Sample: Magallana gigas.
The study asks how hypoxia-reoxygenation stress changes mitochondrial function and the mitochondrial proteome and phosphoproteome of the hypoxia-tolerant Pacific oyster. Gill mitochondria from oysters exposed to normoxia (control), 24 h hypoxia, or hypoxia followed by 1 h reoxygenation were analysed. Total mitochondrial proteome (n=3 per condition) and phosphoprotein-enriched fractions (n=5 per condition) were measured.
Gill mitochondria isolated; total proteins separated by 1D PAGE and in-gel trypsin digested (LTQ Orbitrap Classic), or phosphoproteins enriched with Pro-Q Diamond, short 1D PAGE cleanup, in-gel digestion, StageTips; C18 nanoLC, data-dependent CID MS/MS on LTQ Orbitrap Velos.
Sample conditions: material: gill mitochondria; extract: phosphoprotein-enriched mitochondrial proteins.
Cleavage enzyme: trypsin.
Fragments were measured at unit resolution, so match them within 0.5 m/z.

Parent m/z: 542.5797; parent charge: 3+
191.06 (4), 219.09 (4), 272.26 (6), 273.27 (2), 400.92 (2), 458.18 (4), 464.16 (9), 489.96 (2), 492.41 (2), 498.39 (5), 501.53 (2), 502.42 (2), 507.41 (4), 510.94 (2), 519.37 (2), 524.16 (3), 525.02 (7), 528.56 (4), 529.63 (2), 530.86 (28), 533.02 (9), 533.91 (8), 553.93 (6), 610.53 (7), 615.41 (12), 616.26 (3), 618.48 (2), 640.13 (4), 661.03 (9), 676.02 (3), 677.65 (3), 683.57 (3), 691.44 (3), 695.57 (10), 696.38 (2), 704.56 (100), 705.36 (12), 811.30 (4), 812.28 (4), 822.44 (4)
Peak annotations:
704.56,y12²⁺
695.57,y12-H2O²⁺
661.03,y11²⁺
464.16,y12-H2O³⁺
610.53,y10²⁺
553.93,y9²⁺
219.09,b2
191.06,a2
510.94,b9²⁺
Proposed peptide: SMSTLNEKENEMGR [90%]
Modified residues: none; Theoretical neutral mass: 1624.7185 Da; Share of listed intensity explained: 50%; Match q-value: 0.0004; Observed mass: 1624.717 Da; Order taken from the database: S1-M2, N6-E9, N10-R14